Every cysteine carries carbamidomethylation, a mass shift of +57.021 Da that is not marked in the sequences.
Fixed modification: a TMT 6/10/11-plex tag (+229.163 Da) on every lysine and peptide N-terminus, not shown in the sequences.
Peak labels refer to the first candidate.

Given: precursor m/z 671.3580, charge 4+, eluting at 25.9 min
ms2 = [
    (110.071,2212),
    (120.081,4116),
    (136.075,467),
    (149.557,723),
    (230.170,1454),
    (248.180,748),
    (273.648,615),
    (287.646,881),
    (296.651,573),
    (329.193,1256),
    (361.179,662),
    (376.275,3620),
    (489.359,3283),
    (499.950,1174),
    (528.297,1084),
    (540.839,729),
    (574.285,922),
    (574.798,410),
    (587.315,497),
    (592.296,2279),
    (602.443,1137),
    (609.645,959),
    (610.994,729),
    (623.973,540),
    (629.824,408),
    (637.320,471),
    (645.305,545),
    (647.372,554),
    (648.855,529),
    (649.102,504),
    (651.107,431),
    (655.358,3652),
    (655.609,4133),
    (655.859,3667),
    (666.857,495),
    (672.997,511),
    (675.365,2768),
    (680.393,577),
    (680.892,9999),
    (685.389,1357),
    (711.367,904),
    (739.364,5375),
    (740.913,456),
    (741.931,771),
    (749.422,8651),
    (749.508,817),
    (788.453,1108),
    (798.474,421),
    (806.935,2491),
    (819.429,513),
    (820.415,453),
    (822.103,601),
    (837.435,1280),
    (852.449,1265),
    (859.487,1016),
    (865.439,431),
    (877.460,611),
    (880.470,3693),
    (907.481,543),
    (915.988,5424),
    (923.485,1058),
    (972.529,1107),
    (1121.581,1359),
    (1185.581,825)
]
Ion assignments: 376.28 y1 +K, 489.36 y2 +I, 602.44 y3 +L, 749.51 y4 +F, 680.89 y9^2, 749.42 y10^2 +H, 499.95 y10^3, 806.94 y11^2 +D, 880.47 y12^2 +F, 587.32 y12^3, 915.99 y13^2 +A, 610.99 y13^3, 972.53 y14^2 +I, 592.30 b4, 739.36 b5 +F, 852.45 b6 +I, 923.49 b7 +A, 1185.58 b9 +FD, 645.31 b15^3, 740.91 y10-NH3^2, 907.48 y13-NH3^2, 528.30 b4-CH4SO, 574.29 b4-H2O, 675.37 b5-CH4SO, 788.45 b6-CH4SO, 859.49 b7-CH4SO, 1121.58 b9-CH4SO, 711.37 a5, 655.36 parent-CH4SO^4, 666.86 parent-H2O^4, 110.07 imm(H), 120.08 imm(F), 230.17 cleaved tag, 655.61 parent-CH4SO^4+i, 655.86 parent-CH4SO^4+2i
Candidates:
- GM[Oxidation]GTFIAFDHPNRDEFLIK, probability 0.99
Mods: oxidation on M2 | Molecular formula: C117[13C]8H190N28[15N]2O33S | Monoisotopic mass: 2681.4041 Da | Mass error: -0.5 ppm | Explained intensity: 82% | Protein match: 4-aminobutyrate aminotransferase (CTHT_0025770, G0S677) | Residues: 445-463 | Taxon: Chaetomium thermophilum | Observed mass: 2681.403 Da

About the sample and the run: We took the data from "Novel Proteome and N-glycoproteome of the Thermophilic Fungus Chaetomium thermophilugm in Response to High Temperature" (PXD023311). The origin of the sample is Thermochaetoides thermophila. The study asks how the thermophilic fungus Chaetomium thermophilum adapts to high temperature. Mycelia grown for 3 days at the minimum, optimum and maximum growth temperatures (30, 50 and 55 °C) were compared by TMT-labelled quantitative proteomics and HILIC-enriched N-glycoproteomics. Sample details: strain: CGMCC 3.17990; material: mycelium; medium: CCM medium; time: 3 days growth; temperature: 30, 50 and 55 °C mixed in one TMT set; fraction: 8. Digestion was done with trypsin. Instrument: Q Exactive Plus (fragmentation by HCD).